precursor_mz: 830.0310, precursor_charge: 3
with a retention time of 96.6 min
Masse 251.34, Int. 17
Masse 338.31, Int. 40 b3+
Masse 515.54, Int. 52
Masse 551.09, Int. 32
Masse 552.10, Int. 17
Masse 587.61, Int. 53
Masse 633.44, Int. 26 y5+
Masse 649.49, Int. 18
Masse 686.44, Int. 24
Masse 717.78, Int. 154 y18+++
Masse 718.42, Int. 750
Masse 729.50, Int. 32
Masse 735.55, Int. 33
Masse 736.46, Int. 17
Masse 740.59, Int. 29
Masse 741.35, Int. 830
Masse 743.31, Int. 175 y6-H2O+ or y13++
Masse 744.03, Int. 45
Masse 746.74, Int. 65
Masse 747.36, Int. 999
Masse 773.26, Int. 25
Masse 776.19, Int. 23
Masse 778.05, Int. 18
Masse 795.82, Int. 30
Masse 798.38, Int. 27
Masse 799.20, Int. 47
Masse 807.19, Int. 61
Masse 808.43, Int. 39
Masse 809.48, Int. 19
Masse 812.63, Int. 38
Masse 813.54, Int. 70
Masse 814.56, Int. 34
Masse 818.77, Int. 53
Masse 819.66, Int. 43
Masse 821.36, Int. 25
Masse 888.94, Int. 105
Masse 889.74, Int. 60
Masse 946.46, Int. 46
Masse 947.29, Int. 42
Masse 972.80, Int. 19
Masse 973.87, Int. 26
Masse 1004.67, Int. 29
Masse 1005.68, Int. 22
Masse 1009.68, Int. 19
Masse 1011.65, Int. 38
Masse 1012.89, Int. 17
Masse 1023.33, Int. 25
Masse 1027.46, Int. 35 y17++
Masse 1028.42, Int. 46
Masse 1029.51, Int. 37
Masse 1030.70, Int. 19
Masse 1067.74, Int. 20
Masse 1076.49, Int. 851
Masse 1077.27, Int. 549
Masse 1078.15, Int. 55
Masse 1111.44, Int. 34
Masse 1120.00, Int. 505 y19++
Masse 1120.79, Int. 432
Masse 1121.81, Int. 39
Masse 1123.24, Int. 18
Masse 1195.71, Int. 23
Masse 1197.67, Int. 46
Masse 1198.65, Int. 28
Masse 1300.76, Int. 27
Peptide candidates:
* SYSPYDYQPC(pam)LAGPNQDFHSK, 35%

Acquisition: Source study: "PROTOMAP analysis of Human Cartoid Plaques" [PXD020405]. The sample derives from Homo sapiens. Experimental condition: material: carotid atherosclerotic plaque tissue; clinical group: carotid atherosclerosis; method: SDS-PAGE in-gel tryptic digest, label-free LC-MS/MS; fraction: gel band 2. Proteolysis was carried out with trypsin. The peptide ions were fragmented by CID. Fragments were measured at unit resolution, so match them within 0.5 m/z.